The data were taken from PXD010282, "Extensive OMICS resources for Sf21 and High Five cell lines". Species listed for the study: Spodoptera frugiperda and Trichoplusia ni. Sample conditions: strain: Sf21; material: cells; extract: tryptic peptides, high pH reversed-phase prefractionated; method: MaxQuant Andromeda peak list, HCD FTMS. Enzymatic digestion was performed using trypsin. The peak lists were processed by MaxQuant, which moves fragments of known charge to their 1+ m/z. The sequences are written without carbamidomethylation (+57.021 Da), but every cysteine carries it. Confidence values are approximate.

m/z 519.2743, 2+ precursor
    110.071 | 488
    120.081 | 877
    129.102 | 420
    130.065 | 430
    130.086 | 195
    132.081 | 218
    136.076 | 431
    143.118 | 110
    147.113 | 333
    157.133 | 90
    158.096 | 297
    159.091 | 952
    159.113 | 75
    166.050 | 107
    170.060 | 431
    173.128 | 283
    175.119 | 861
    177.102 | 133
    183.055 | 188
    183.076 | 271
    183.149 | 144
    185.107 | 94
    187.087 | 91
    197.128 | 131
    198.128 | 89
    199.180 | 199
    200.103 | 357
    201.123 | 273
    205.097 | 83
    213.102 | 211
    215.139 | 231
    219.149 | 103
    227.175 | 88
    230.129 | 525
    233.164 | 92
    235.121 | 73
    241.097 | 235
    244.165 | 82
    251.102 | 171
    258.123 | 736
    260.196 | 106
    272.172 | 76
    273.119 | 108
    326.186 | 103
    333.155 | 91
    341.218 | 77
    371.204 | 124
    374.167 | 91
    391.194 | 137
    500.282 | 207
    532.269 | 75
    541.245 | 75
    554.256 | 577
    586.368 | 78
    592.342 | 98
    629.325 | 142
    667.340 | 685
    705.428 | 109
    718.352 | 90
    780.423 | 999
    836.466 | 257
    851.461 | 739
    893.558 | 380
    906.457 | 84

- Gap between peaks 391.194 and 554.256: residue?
  Delta = 163.062; match: tyrosine (Y) (residue mass 163.063).

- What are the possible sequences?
  1. WALLYTDR (very high)

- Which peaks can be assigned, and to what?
  175.119 y1
391.194 y3
554.256 y4
667.340 y5
780.423 y6
851.461 y7
258.123 b2
371.204 b3
273.119 y2-17
374.167 y3-17
230.129 a2
199.180 internal LL-28
227.175 internal LL
136.076 Imm-Y
159.091 Imm-W

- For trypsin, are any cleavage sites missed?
  No missed cleavages.